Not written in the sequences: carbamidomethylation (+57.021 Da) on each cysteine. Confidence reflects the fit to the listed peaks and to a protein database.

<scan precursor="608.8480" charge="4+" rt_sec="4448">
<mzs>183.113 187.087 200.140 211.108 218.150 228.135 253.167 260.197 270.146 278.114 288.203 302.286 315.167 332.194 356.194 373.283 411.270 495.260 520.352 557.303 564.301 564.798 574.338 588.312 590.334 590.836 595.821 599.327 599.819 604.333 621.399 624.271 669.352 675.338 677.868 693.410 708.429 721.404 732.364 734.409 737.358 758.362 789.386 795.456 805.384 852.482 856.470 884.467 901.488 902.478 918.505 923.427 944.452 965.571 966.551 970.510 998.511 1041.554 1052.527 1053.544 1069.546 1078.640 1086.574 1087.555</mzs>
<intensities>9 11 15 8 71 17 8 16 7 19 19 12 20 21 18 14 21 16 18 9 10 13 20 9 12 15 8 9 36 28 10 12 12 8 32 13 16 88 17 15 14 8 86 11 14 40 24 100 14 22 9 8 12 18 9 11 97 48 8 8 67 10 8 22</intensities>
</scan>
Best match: LNQLKPVNYHFIIGSSTFLLK (prob. 99%)
Modified residues: none
Formula: C116H182N28O29
Error: +0.1 ppm
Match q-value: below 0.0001
Stretches of unproven order: L1-N2, L4-K5, P6-H10, L20-K21
Ion assignments: y8 (852.482), b11^2+ (677.868), b10^2+ (604.333), y9 (965.571), y4 (520.352), b3 (356.194), b2 (228.135), y2 (260.197), y6 (708.429), a2 (200.140), b12^2+ (734.409), y3 (373.283), b11-NH3^2+ (669.352), y7 (795.456), y5 (621.399), y10 (1078.640), y16^2+ (918.505), b10-NH3^2+ (595.821), b2-NH3 (211.108), internal PVNYHF (758.362)
Probably mixed in: IM(ox)AEYIWIGGSGQDLR/3 at m/z 608.97, with y2 (288.203), y5 (588.312), b5 (624.271), y7 (732.364), b6 (737.358), y8 (789.386)

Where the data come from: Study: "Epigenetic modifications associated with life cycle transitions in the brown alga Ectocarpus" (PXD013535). Source organism: Ectocarpus siliculosus. Sample details: strain: Ec32; material: histones from isolated nuclei; extract: acid-extracted histones, SDS-PAGE gel band, protease digest. Peptides were produced with trypsin as the protease. The spectra come from Q Exactive HF-X, and fragmentation was by HCD.